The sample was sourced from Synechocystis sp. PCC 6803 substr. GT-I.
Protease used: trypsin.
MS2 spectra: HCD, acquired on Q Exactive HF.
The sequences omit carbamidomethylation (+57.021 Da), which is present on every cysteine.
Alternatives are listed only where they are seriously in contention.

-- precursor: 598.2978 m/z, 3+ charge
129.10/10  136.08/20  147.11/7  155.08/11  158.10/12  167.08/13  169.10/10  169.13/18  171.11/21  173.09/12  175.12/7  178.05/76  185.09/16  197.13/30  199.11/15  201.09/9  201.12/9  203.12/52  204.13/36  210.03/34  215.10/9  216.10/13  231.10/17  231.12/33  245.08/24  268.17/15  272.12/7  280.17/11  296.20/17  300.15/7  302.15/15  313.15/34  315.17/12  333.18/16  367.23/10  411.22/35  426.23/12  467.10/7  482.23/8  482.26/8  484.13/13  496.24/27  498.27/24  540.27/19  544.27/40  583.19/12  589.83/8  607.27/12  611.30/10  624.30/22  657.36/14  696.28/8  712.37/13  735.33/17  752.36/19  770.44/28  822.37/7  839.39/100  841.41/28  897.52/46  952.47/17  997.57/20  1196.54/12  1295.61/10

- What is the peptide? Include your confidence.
  MVAPVVDEISQQYEGK (99%)

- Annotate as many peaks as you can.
  129.10 y1-H2O, 136.08 immonium Y, 147.11 y1, 203.12 a2, 204.13 y2, 231.12 b2, 268.17 int. VAP, 296.20 int. PVV, 302.15 b3, 315.17 y3-H2O, 333.18 y3, 367.23 int. VAPV, 411.22 int. PVVD, 496.24 y4, 498.27 b5, 540.27 int. PVVDE, 607.27 y5-NH3, 624.30 y5, 712.37 b7, 735.33 y6-NH3, 752.36 y6, 822.37 y7-NH3, 839.39 y7, 841.41 b8, 952.47 y8, 1196.54 y10, 1295.61 y11

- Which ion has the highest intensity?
  The peak at m/z 839.39 is assigned to y7, which represents the last 7 residues (SQQYEGK), charge 1+.

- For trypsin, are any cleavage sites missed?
  None were missed.